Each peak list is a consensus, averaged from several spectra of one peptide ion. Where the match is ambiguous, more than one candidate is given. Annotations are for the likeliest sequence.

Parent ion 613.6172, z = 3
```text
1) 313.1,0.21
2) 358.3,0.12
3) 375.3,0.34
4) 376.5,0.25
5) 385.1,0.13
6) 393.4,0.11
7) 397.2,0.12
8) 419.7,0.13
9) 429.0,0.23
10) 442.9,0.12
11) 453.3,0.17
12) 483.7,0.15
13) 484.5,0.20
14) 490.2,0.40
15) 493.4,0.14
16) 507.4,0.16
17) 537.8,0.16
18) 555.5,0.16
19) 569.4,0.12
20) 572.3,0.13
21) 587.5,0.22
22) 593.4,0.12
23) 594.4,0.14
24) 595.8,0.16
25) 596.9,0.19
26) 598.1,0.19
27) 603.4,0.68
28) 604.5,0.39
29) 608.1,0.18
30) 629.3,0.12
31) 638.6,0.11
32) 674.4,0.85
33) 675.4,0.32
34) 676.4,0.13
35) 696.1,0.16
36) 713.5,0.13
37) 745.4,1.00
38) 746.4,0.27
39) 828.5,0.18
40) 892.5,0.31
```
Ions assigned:
375.3	y3+ +AER
490.2	y4+ +D
603.4	y5+ +L
674.4	y6+ +A
745.4	y7+ +A
892.5	y8+ +M(ox)
555.5	y10++ +GC(cam)
713.5	y14++
572.3	b6+
629.3	b7+ +G
746.4	y7+ M+1
Best match: QAITSAGTGC(cam)M(ox)AALDAER [high]
Mods: carbamidomethylation on C10 and oxidation on M11
Monoisotopic mass: 1837.8298 Da
Organism: Escherichia coli
Order taken from the database: Q1-T4, S5-A6, G9-C10, A16-R18

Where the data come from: Material from Escherichia coli was analysed. The experiment used HCD for fragmentation. Fragment tolerance: 0.5 m/z.